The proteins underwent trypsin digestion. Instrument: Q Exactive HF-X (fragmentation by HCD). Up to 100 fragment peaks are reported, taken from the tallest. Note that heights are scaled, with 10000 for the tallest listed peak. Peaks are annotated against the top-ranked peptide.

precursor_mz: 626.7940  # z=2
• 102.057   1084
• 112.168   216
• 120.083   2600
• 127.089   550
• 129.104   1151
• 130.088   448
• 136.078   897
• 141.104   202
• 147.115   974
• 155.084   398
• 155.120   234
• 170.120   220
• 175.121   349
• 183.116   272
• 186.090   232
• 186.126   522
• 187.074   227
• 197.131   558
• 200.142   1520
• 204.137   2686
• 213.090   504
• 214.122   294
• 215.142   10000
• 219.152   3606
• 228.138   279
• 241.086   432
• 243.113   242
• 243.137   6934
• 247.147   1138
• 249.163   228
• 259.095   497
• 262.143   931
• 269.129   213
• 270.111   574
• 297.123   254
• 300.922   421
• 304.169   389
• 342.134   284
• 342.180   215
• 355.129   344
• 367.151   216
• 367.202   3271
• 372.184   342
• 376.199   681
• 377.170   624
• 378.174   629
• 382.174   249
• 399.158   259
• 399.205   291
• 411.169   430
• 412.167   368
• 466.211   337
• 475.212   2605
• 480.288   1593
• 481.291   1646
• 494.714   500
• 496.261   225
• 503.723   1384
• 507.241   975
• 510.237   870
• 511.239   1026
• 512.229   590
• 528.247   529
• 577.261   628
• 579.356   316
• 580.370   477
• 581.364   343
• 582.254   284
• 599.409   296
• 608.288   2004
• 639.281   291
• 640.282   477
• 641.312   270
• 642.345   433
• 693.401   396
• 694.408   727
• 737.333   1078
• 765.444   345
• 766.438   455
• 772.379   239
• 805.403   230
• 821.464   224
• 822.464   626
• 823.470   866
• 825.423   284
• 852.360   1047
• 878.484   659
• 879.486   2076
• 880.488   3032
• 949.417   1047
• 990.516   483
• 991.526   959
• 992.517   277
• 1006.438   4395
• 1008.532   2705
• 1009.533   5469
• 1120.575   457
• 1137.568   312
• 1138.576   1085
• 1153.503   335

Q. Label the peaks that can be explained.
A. immonium E 102.06 | immonium F 120.08 | y1 175.12 | a2 219.15 | b2 247.15 | int. GPD 270.11 | b3 304.17 | int. PDE 342.13 | y3 376.20 | int. GPDE 399.16 | y8-H2O^2 466.21 | y8^2 475.21 | y9-H2O^2 494.71 | y9^2 503.72 | y4 507.24 | y10^2 577.26 | y5 608.29 | y6 737.33 | y7 852.36 | y8 949.42 | y9 1006.44 | y10 1153.50

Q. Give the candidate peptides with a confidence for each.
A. VFGPDETMSNR (confident, 99%)
Likely also present: LEEGGANVIYGK/2 at m/z 625.34, with y1 147.12 | y2 204.14 | b2 243.14 | y3 367.20 | b3 372.18 | y4 480.29 | y5 579.36 | y6 693.40 | y8 821.46 | y9 878.48